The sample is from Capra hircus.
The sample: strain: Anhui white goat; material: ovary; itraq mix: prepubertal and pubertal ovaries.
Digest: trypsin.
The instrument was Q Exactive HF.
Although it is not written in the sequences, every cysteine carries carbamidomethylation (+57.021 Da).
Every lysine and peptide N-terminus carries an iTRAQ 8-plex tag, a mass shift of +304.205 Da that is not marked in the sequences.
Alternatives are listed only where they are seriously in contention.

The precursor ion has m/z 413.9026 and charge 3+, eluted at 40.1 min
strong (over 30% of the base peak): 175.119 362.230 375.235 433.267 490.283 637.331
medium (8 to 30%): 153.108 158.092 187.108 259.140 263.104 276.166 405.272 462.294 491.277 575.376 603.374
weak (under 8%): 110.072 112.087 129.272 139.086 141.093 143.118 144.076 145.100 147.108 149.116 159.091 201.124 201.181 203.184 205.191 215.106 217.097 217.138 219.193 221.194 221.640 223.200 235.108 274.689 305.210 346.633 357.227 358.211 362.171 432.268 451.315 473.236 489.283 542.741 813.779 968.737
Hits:
1. GAGLFDVTR (99%)
Modifications: only the fixed ones
Calculated mass: 1238.6926 Da
Mass error: -5.3 ppm
Share of listed intensity explained: 55%
Observed mass: 1238.686 Da
Order not fixed by the main ion series: G3-L4, F5-D6
Assignments: y1 at 175.12; y2 at 276.17; y3 at 375.24; y5 at 637.33; b1 at 362.23; b2 at 433.27; b4 at 603.37; y1-NH3 at 158.09; y2-NH3 at 259.14; y3-H2O at 357.23; y3-NH3 at 358.21; y4-NH3 at 473.24; a2 at 405.27; a3 at 462.29; VT internal at 201.12; FD-CO internal at 235.11; FD internal at 263.10; FDV internal at 362.17; imm R-NH3 at 112.09; intact tag at 305.21